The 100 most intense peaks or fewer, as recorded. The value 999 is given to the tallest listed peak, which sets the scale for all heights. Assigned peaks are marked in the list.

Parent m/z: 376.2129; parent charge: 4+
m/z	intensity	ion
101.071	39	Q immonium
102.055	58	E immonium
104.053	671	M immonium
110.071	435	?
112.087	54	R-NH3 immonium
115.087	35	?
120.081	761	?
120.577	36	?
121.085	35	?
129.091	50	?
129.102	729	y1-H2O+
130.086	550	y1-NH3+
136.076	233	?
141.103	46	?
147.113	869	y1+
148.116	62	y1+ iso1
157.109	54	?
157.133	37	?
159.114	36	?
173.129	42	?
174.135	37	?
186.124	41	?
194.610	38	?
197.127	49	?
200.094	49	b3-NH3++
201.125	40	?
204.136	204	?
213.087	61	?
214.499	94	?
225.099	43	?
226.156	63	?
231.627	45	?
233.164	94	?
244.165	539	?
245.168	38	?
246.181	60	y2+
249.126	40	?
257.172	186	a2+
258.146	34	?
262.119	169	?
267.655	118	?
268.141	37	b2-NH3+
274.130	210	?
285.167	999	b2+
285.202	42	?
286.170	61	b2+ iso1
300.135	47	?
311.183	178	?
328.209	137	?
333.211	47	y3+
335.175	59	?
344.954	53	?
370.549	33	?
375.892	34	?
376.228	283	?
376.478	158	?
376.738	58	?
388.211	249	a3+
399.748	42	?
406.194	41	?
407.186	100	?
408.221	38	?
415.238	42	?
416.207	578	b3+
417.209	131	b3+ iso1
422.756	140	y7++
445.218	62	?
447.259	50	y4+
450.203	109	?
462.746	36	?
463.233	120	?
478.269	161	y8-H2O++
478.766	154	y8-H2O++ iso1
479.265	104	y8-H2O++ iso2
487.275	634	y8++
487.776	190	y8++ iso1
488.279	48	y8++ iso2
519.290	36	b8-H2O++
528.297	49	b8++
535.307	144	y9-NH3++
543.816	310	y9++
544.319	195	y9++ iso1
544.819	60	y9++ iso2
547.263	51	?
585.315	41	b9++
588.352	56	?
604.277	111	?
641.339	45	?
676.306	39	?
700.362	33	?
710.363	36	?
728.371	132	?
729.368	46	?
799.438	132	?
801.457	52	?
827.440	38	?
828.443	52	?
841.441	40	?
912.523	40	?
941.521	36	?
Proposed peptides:
  RQMLERIQNSVK | high
PTMs: none | Chemical formula: C62H112N22O19S | Theoretical neutral mass: 1500.8195 Da | Precursor mass error: +2.0 ppm | Explained intensity: 55% | Cleavages seen: 8 of 11 | Protein match: Cysteine--tRNA ligase, cytoplasmic (Cars1, Q9ER72) | Species: Mus musculus | Observed mass: 1500.822 Da | Residues the ladder does not order: R1-Q2, R6-Q8

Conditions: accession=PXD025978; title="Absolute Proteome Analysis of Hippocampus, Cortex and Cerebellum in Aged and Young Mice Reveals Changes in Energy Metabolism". The sample material stems from Mus musculus. Sample details: strain: C57BL/10J; extract: SDS lysate, MED FASP LysC and trypsin digest. Protease for the digest: trypsin. Spectra were recorded on Q Exactive HF using HCD fragmentation.